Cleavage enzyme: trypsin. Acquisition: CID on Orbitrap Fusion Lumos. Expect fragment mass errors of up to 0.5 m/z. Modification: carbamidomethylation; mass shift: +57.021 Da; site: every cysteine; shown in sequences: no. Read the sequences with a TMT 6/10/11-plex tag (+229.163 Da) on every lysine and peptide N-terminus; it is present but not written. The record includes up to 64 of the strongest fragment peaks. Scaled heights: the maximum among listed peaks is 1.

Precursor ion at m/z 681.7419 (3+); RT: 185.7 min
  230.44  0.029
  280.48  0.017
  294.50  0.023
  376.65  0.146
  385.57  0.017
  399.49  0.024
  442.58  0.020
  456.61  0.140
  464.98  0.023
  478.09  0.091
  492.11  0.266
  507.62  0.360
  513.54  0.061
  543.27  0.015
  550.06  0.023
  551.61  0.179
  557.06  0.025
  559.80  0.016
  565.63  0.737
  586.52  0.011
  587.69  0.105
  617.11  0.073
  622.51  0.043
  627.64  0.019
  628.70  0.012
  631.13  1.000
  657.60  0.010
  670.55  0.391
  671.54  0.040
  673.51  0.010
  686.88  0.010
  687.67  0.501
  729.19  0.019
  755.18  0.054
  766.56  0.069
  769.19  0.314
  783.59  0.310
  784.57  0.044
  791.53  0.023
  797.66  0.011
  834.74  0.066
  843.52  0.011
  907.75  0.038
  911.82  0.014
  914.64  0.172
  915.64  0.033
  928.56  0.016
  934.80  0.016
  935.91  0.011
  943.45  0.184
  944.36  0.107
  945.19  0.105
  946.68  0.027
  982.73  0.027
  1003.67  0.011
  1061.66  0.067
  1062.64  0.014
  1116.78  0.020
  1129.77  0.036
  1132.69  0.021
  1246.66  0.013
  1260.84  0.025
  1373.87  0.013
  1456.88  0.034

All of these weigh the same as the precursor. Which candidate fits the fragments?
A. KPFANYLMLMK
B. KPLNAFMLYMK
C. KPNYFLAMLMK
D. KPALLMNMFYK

Choice B, KPLNAFMLYMK.

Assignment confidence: 99%
Fragment assignments:
ion	m/z
b7++	631.13
b6++	565.63
b8++	687.67
y3	670.55
y2	507.62
b9++	769.19
y4	783.59
b5++	492.11
y5	914.64
y1	376.65
b4++	456.61
b1	587.69
y4-NH3	766.56
y6	1061.66
b10++	834.74
y4 isotope	784.57
y3 isotope	671.54
b6	1129.77
y10	1456.88
y5 isotope	915.64
b5	982.73
b7	1260.84
b3++	399.49
b1++	294.50
y7	1132.69
y6 isotope	1062.64